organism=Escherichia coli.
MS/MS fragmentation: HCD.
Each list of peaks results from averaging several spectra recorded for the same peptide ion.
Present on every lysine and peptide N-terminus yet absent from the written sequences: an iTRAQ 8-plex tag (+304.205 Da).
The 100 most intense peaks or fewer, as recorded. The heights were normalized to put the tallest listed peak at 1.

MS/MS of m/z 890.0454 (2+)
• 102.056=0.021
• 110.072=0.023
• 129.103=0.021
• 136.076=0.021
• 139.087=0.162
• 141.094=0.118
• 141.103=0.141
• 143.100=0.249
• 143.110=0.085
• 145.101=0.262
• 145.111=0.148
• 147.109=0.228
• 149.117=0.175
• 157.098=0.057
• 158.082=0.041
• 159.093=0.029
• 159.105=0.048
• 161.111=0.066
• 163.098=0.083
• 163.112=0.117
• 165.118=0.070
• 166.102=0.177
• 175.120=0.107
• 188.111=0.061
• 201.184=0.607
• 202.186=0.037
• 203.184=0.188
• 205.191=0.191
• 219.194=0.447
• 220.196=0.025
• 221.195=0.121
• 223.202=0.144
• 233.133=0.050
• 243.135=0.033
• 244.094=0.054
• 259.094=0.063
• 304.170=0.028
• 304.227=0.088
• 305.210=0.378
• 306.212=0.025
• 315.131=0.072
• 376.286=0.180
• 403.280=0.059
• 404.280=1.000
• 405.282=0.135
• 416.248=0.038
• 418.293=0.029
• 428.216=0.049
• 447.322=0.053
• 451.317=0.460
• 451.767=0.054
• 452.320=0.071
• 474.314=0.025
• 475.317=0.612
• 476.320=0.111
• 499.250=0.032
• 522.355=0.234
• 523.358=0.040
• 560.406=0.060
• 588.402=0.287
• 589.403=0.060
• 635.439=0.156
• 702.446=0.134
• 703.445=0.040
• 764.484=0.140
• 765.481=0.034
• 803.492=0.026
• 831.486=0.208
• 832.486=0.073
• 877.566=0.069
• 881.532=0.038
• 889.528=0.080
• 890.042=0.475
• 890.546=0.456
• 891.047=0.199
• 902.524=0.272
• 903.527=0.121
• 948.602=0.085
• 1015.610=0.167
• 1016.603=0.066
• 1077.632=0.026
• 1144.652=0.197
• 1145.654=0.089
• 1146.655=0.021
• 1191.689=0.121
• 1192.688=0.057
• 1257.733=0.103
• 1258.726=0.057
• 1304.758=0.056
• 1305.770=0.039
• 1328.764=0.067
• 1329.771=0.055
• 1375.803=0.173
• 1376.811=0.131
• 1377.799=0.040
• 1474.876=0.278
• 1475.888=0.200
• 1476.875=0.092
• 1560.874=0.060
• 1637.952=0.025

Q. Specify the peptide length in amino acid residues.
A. The peptide has 11 residues.

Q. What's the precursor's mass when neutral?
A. 1778.076 Da; that is (m/z − 1.00728) times 2.

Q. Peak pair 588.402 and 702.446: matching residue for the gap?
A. Difference 114.044, in line with asparagine (N) (residue mass 114.043).

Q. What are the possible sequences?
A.
1. VAINEAIELAK (99%)

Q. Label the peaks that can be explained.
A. 102.056 immonium E, 243.135 int IE, 244.094 int NE, 305.210 tag ion, 306.212 tag ion isotope, 315.131 int NEA, 376.286 a1, 404.280 b1, 405.282 b1 isotope, 428.216 int AINE, 447.322 a2, 451.317 y1, 452.320 y1 isotope, 475.317 b2, 476.320 b2 isotope, 522.355 y2, 523.358 y2 isotope, 560.406 a3, 588.402 b3, 589.403 b3 isotope, 635.439 y3, 702.446 b4, 703.445 b4 isotope, 764.484 y4, 765.481 y4 isotope, 803.492 a5, 831.486 b5, 832.486 b5 isotope, 877.566 y5, 881.532 prec-NH3++, 890.042 prec++, 890.546 prec++ isotope, 891.047 prec++ 2nd isotope, 902.524 b6, 903.527 b6 isotope, 948.602 y6, 1015.610 b7, 1016.603 b7 isotope, 1144.652 b8, 1145.654 b8 isotope, 1146.655 b8 2nd isotope, 1191.689 y8, 1192.688 y8 isotope, 1257.733 b9, 1258.726 b9 isotope, 1328.764 b10, 1329.771 b10 isotope, 1375.803 y10, 1376.811 y10 isotope, 1377.799 y10 2nd isotope

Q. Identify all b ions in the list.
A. b1, b2, b3, b4, b5, b6, b7, b8, b9 and b10.

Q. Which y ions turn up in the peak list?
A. y1, y2, y3, y4, y5, y6, y8 and y10.

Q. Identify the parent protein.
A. Transcription antitermination protein NusB (nusB, P0A780), residues 102 to 112.

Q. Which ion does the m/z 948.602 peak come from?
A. You are looking at y6 at m/z 948.602, which corresponds to the last 6 residues (AIELAK), charge 1+.